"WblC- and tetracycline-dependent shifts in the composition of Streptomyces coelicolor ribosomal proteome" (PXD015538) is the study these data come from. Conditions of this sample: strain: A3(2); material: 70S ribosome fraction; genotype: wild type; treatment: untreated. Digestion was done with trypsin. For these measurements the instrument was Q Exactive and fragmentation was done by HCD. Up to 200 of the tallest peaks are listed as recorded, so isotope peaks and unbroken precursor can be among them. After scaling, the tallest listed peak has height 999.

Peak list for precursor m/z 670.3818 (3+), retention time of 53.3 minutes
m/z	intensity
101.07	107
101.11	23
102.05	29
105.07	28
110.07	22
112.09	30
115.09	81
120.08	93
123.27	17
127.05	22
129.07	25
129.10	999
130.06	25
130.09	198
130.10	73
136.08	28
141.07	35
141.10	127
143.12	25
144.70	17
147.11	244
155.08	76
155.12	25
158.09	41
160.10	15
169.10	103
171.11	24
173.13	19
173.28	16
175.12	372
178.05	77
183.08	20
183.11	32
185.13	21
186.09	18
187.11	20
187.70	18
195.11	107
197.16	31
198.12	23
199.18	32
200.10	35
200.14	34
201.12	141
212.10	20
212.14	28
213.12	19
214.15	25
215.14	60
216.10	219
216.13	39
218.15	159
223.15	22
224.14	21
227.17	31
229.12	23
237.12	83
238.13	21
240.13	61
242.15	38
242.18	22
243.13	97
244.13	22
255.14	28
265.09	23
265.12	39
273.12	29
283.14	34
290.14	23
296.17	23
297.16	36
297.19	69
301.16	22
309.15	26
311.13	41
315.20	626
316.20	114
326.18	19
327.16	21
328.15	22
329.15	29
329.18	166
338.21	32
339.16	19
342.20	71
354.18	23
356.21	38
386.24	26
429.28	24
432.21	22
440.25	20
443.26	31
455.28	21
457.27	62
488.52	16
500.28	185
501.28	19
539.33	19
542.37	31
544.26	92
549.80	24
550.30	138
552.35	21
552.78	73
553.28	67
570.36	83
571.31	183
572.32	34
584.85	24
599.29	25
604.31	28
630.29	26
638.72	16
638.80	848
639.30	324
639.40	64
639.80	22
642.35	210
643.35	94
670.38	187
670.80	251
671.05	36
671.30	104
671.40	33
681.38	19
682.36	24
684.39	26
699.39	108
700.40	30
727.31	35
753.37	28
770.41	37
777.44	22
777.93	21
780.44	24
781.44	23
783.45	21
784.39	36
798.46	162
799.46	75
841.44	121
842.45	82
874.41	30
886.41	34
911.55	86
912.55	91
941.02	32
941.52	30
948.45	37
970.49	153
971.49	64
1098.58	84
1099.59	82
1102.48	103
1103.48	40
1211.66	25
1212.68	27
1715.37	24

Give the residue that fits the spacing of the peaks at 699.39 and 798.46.
The step is 99.07; valine (V) has residue mass 99.07 and matches it.

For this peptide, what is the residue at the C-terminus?
Lysine (K).

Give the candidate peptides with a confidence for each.
KSQLIEVIKEAQAAGGAPAK
Posterior probability: 0.99
Lower-ranked matches: none

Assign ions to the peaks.
101.07 [imm Q], 101.11 [a1], 102.05 [imm E], 129.10 [y1-H2O], 130.09 [y1-NH3], 130.10 [y1-H2O isotope], 147.11 [y1], 186.09 [int(AGG)], 198.12 [b2-H2O], 200.10 [int(AAG)], 200.14 [y2-H2O], 201.12 [y2-NH3], 216.13 [b2], 218.15 [y2], 240.13 [int(APA)], 283.14 [int(GGAP)], 297.16 [int(GAPA)], 297.19 [y3-H2O], 311.13 [int(EAQ-H2O)], 315.20 [y3], 316.20 [y3 isotope], 326.18 [b3-H2O], 327.16 [b3-NH3], 329.15 [int(EAQ)], 338.21 [int(LIE-H2O)], 342.20 [int(IEV)], 356.21 [int(LIE)], 386.24 [y4], 429.28 [a4], 440.25 [b4-NH3], 443.26 [y5], 455.28 [int(LIEV)], 457.27 [b4], 500.28 [y6], 501.28 [y6 isotope], 549.80 [y12^2+], 552.35 [b5-H2O], 570.36 [b5], 571.31 [y7], 572.32 [y7 isotope], 584.85 [b10^2+], 642.35 [y8], 643.35 [y8 isotope], 670.38 [parent^3+], 681.38 [b6-H2O], 684.39 [b12^2+], 699.39 [b6], 700.40 [b6 isotope], 753.37 [y9-NH3], 770.41 [y9], 780.44 [b7-H2O], 781.44 [b7-H2O isotope], 798.46 [b7], 799.46 [b7 isotope], 841.44 [y10], 842.45 [y10 isotope], 911.55 [b8], 912.55 [b8 isotope], 941.02 [y19^2+], 941.52 [y19^2+ isotope], 970.49 [y11], 971.49 [y11 isotope], 1098.58 [y12], 1099.59 [y12 isotope], 1211.66 [y13]

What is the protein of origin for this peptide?
Transcription termination factor Rho (rho, Q8CJR6), residues 65 to 84.

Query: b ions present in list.
b2, b4, b5, b6, b7, b8, b10 and b12.

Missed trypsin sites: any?
Yes: after K1 and K9 (2 in all).

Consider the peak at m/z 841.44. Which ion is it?
Peak m/z 841.44 -> y10: the last 10 residues (AQAAGGAPAK), charge 1+.